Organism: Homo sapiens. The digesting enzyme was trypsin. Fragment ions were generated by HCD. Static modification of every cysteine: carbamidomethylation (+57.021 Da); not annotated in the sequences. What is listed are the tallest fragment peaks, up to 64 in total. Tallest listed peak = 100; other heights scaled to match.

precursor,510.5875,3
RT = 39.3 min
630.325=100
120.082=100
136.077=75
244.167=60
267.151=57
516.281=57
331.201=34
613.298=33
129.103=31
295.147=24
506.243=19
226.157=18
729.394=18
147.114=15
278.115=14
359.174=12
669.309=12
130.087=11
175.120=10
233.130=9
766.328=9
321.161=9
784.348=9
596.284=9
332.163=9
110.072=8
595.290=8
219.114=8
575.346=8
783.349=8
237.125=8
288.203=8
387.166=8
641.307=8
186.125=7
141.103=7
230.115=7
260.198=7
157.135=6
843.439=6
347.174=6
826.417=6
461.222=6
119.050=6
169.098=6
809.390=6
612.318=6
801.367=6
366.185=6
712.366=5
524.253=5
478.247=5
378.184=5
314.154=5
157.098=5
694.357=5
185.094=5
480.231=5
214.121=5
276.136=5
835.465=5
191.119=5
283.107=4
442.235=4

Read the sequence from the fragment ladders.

Precursor m/z 510.5875, charge 3+, neutral mass 1528.741 Da.

y series (read from the C-terminus; start 19.018, water plus a proton):
y1 147.114: +128.096 = K
y2 244.167: +97.053 = P
y3 331.201: +87.034 = S
y5 516.281: +185.080 = perhaps A + N, or G + Q (order unknown)
y6 630.325: +114.044 = N
y7 729.394: +99.069 = V
y8 843.439: +114.045 = N
Last y ion to whole peptide (MH+): 686.31 = a gap, left open

b ions: N-terminus first, starting mass one proton (1.007):
b2 295.147: +294.140 = tentatively F + F
b3 366.185: +71.038 = A
b5 524.253: +158.068 = perhaps A + S, or G + T (order unknown)
b7 801.367: +277.114 = perhaps N + Y (order unknown)

Between the cleavages of b 524.253 and y 843.439, by the precursor mass: 163.06 = Y

These steps get as far as <gap 294.140>A<gap 158.068>YNVN<gap 185.080>SPK, leaving the gaps open.

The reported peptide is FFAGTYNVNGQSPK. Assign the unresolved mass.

294.140: FF, 294.137 by calculation
158.068: GT, 158.069 by calculation
185.080: GQ, 185.080 by calculation
Whole peptide: calculated 1528.731 Da, measured 1528.741.

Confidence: firm
Fragment matches: 120.082: immonium F, 129.103: y1-H2O, 130.087: y1-NH3, 136.077: immonium Y, 147.114: y1, 157.098: y3-H2O++, 185.094: internal SP, 186.125: internal NV-CO, 191.119: internal FA-CO, 214.121: internal NV, 219.114: internal FA, 226.157: y2-H2O, 230.115: internal AGT, 244.167: y2, 267.151: a2, 276.136: internal FAG, 278.115: internal YN, 295.147: b2, 331.201: y3, 366.185: b3, 387.166: internal NGQS, 442.235: y4-NH3, 506.243: b5-H2O, 516.281: y5, 524.253: b5, 612.318: y6-H2O, 613.298: y6-NH3, 630.325: y6, 669.309: b6-H2O, 712.366: y7-NH3, 729.394: y7, 783.349: b7-H2O, 801.367: b7, 826.417: y8-NH3, 843.439: y8